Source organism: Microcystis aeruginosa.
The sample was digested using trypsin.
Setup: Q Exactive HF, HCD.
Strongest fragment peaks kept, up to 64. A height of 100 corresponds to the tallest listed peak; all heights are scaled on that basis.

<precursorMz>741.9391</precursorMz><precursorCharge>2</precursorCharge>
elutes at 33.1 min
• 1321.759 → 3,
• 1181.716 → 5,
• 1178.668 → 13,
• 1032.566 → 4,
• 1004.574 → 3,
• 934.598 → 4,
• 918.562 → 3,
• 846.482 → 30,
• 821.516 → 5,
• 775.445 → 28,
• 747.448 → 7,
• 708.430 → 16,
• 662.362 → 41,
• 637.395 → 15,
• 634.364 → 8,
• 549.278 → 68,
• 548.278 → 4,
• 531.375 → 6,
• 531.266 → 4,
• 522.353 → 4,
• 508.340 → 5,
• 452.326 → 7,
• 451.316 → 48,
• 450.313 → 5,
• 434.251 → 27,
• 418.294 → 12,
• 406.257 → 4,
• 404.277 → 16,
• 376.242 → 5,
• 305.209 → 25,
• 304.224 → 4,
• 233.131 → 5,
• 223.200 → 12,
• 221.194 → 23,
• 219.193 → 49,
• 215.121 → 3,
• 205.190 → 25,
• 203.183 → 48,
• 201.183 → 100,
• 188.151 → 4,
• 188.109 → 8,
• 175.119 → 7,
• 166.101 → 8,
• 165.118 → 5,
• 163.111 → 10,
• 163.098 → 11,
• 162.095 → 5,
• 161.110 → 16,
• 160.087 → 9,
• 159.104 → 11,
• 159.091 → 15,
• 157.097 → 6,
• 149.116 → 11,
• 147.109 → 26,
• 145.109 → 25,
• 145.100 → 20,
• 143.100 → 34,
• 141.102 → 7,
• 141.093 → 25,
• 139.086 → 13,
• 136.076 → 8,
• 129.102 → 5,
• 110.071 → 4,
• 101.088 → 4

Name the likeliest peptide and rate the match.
{"[+304.2054]-EDLIAWK[+304.2054]": "99%"}

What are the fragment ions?
159.09 → imm(W)
305.21 → tag ion
406.26 → a1
434.25 → b1
451.32 → y1
531.27 → b2-H2O
549.28 → b2
634.36 → a3
637.40 → y2
662.36 → b3
708.43 → y3
747.45 → a4
775.45 → b4
821.52 → y4
846.48 → b5
934.60 → y5
1032.57 → b6

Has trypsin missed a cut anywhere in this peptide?
Missed cleavages: none.

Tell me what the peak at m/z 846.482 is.
m/z 846.482 is due to b5, that is, the first 5 residues (EDLIA), charge 1+.

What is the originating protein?
S-layer region-like (MAE_31270, B0JL10), residues 293 to 299.